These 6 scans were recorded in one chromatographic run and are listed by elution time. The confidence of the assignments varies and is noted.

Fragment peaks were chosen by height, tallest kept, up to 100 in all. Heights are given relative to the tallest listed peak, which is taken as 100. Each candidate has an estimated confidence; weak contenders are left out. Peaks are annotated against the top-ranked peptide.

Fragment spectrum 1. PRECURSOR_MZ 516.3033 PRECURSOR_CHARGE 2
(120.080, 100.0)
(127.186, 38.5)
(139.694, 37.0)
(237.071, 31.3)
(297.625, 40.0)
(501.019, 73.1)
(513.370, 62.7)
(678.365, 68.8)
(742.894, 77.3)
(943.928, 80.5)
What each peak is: no ion series assigned
Candidate sequences: no reliable match

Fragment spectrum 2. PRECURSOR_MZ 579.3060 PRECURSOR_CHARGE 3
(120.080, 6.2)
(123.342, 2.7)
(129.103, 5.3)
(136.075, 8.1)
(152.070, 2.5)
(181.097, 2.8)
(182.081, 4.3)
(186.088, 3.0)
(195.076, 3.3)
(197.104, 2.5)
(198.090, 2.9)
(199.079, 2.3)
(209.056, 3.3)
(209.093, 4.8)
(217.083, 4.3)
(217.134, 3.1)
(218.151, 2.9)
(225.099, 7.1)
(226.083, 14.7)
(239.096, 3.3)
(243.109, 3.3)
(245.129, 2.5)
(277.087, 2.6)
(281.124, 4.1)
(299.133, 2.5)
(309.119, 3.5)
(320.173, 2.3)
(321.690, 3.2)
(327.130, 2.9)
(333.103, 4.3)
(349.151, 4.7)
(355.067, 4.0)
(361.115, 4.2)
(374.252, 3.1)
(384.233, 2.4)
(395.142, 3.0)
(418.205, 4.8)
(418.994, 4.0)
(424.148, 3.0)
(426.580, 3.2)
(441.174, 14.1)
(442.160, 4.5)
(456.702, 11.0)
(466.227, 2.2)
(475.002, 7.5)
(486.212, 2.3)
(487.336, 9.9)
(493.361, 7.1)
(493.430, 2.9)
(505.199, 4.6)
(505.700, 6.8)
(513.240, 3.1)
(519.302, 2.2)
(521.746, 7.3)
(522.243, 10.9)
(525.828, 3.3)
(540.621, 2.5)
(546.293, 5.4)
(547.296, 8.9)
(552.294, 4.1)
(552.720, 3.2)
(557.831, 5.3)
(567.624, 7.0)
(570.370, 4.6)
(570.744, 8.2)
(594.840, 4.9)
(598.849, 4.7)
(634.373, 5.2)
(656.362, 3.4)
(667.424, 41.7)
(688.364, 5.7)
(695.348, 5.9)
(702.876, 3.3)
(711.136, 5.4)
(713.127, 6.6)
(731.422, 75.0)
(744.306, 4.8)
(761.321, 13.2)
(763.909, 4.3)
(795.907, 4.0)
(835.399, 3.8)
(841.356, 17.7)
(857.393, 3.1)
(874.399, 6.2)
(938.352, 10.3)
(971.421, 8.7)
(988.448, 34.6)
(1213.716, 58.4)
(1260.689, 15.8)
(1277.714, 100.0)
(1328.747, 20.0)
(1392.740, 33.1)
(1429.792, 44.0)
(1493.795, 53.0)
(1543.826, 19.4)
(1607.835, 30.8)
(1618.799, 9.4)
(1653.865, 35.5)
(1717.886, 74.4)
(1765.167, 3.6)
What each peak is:
218.151 → y2
374.252 → y3
487.336 → y4
634.373 → y5
731.422 → y6
557.831 → y9^2
1277.714 → y10
1392.740 → y11
1493.795 → y12
1607.835 → y13
243.109 → b2
570.370 → y5-64
667.424 → y6-64
525.828 → y9-64^2
1213.716 → y10-64
1260.689 → y10-17
1328.747 → y11-64
688.364 → y11-17^2
1429.792 → y12-64
795.907 → y13-17^2
225.099 → b2-18
226.083 → b2-17
327.130 → b3-17
441.174 → b4-18
442.160 → b4-17
761.321 → b6-17
874.399 → b7-17
988.448 → b8-17
217.083 → internal-TD
320.173 → internal-YR
384.233 → internal-RLN
547.296 → internal-YRLN
136.075 → imm. Y
Candidate sequences:
1) QNTDYRLNPM(+15.99)LRKA (high)
Elemental formula: C73H122N24O23S | Theoretical neutral mass: 1734.8835 Da | Share of listed intensity explained: 60% | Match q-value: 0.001 | From protein: Golgi apparatus protein 1 (GLG1, Q92896) | Residues whose order the peaks leave open: R6-N8, K13-A14

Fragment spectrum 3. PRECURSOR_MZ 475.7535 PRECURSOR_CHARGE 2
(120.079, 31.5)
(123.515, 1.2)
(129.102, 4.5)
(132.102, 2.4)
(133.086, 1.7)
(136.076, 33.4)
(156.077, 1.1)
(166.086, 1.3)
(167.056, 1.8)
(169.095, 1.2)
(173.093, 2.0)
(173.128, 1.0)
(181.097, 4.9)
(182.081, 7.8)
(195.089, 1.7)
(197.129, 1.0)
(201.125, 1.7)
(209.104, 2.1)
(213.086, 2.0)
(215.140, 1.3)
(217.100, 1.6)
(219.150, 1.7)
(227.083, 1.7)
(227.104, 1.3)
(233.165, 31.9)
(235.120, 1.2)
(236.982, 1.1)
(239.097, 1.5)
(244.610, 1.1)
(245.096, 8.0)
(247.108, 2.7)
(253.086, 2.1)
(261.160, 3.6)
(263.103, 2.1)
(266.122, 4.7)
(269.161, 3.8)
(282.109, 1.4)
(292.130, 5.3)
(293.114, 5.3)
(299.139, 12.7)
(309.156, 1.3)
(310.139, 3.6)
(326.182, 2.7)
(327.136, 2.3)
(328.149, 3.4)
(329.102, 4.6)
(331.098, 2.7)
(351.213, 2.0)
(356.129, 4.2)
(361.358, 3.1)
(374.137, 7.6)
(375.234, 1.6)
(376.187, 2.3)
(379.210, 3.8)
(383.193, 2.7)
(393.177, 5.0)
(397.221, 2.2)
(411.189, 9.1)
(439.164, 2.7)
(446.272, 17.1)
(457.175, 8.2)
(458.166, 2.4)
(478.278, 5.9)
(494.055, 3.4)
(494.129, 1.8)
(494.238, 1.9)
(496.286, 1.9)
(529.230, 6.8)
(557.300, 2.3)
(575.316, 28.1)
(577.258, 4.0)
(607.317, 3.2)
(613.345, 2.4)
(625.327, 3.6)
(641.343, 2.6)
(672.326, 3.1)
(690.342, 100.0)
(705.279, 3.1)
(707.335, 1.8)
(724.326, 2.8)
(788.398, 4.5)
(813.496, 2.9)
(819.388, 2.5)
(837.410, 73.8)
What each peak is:
446.272 → y4
575.316 → y5
690.342 → y6
837.410 → y7
261.160 → b2
376.187 → b3
215.140 → y2-18
557.300 → y5-18
672.326 → y6-18
233.165 → a2
263.103 → internal-FD
120.079 → imm. F
Candidate sequences:
1) LFDEGRLT (fairly high)
Elemental formula: C42H67N11O14 | Theoretical neutral mass: 949.4869 Da | Share of listed intensity explained: 53% | Residues whose order the peaks leave open: G5-T8

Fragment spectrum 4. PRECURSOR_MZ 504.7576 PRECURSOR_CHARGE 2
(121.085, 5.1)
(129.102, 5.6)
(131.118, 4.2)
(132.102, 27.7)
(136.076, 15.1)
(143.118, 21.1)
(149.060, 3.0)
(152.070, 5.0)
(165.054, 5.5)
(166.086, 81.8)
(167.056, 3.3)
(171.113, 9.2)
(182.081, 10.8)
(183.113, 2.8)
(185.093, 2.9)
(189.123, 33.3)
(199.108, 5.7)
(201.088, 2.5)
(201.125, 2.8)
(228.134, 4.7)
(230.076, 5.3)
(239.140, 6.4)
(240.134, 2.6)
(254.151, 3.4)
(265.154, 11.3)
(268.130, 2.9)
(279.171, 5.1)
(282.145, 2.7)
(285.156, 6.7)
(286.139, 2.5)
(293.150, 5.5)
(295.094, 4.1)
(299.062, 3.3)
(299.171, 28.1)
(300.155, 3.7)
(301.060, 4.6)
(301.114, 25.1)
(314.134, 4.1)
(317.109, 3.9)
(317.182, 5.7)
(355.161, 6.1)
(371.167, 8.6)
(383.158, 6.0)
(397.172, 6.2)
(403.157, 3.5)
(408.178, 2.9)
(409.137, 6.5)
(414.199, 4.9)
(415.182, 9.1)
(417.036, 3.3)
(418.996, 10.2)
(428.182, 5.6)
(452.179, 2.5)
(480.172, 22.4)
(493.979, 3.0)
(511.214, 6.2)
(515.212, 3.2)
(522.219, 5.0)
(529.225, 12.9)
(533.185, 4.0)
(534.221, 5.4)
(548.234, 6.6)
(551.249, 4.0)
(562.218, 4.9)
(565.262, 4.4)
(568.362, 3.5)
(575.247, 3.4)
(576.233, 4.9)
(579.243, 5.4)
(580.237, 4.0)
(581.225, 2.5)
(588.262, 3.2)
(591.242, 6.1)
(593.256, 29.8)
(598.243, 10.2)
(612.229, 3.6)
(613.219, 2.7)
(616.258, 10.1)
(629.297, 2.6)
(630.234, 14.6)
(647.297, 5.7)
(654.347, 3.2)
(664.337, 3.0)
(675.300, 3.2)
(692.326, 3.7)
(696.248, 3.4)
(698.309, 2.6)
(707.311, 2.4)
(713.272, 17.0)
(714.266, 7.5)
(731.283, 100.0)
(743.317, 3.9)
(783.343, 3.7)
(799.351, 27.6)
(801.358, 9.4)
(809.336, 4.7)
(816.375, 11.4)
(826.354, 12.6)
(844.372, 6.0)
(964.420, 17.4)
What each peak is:
166.086 → y1
265.154 → y2
171.113 → b2
299.171 → b3
414.199 → b4
529.225 → b5
616.258 → b6
692.326 → y6-18
282.145 → b3-17
397.172 → b4-17
511.214 → b5-18
598.243 → b6-18
143.118 → a2
588.262 → a6
Candidate sequences:
1) GLQDDSKVF (fairly high)
Elemental formula: C44H69N11O16 | Theoretical neutral mass: 1007.4924 Da | Share of listed intensity explained: 23% | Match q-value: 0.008 | From protein: 5-hydroxytryptamine receptor 2A (HTR2A, P28223) | Residues whose order the peaks leave open: G1-L2
Likely interfering peptide: TPSENSDLF, 2+, precursor 505.23. Ions: b2 199.108, y2 279.171, b3 286.139, b4 415.182, b7 731.283, b8 844.372

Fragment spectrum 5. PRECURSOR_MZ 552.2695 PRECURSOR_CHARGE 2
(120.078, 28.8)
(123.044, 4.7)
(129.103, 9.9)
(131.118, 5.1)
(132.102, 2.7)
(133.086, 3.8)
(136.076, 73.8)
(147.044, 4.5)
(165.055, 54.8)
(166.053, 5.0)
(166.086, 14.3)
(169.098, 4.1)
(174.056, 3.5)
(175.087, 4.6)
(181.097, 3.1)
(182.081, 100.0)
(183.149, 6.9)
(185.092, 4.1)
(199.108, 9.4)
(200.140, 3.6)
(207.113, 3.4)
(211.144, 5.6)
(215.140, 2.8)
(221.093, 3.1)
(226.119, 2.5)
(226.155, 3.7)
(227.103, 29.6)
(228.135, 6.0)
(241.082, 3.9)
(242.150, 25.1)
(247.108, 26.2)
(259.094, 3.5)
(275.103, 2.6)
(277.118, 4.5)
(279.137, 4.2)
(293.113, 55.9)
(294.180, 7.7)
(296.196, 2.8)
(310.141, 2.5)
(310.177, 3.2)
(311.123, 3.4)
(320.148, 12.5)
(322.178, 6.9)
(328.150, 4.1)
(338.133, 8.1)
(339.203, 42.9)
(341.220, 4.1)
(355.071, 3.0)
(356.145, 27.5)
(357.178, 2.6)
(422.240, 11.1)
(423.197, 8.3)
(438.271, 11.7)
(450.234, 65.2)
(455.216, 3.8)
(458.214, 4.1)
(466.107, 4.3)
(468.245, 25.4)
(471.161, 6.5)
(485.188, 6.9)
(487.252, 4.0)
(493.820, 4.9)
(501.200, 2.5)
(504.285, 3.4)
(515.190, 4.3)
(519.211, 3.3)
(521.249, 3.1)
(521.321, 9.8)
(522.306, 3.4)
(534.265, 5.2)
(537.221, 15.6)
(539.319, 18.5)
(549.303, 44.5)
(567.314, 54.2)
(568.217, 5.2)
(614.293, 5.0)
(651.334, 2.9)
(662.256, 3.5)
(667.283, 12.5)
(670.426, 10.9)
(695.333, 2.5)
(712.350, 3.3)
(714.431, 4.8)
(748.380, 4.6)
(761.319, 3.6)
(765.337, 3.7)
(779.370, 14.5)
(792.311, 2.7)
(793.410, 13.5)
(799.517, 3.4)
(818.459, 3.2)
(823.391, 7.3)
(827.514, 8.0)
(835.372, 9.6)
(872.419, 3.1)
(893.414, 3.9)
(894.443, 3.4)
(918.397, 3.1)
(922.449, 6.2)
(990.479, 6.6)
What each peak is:
182.081 → y1
311.123 → y2
537.221 → y4
227.103 → b2
468.245 → b4
567.314 → b5
793.410 → b7
922.449 → b8
293.113 → y2-18
519.211 → y4-18
322.178 → b3-18
450.234 → b4-18
549.303 → b5-18
199.108 → a2
539.319 → a5
183.149 → internal-PL-28
200.140 → internal-QV-28
211.144 → internal-PL
228.135 → internal-QV
241.082 → internal-EE-18
242.150 → internal-LQ
259.094 → internal-EE
338.133 → internal-PEE-18
339.203 → internal-PLQ
341.220 → internal-LQV
356.145 → internal-PEE
438.271 → internal-PLQV
455.216 → internal-VPEE
136.076 → imm. Y
Candidate sequences:
1) EPLQVPEEY (medium)

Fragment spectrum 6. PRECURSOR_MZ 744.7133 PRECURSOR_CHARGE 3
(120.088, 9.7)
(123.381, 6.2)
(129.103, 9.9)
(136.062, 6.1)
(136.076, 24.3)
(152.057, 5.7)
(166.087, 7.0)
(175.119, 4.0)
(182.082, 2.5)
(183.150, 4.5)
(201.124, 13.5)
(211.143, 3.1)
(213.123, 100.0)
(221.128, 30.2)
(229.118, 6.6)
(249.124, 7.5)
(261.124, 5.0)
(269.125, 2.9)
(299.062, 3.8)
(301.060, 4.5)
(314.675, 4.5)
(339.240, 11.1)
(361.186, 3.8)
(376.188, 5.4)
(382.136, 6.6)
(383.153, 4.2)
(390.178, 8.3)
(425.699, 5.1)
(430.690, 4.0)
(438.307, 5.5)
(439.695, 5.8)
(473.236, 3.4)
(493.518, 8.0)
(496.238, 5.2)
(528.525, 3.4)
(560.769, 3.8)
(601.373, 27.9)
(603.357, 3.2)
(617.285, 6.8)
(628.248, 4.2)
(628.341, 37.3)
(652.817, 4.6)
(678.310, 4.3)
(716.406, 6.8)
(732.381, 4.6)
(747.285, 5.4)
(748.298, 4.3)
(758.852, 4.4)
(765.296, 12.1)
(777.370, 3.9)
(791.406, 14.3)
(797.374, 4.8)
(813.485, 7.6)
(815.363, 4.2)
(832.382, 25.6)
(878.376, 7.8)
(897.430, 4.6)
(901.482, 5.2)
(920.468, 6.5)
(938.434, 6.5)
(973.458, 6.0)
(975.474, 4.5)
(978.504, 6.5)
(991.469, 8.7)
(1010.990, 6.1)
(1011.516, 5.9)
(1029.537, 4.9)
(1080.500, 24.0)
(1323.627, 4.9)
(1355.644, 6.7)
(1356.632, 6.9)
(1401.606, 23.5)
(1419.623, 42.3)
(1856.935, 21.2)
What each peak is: no ion series assigned
Candidate sequences: not identified

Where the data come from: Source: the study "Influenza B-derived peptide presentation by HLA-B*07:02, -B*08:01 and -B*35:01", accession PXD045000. Biological source: Homo sapiens. Conditions of this sample: strain: C1R.B*35:01; material: B-lymphoblastoid cells; genotype: transfected with HLA-B*35:01; treatment: uninfected; extract: HLA class I peptides immunopurified with W6/32 antibody; fraction: pool 6. Which protease was used? None; the peptides were measured undigested. The experiment used Q Exactive as its mass spectrometer.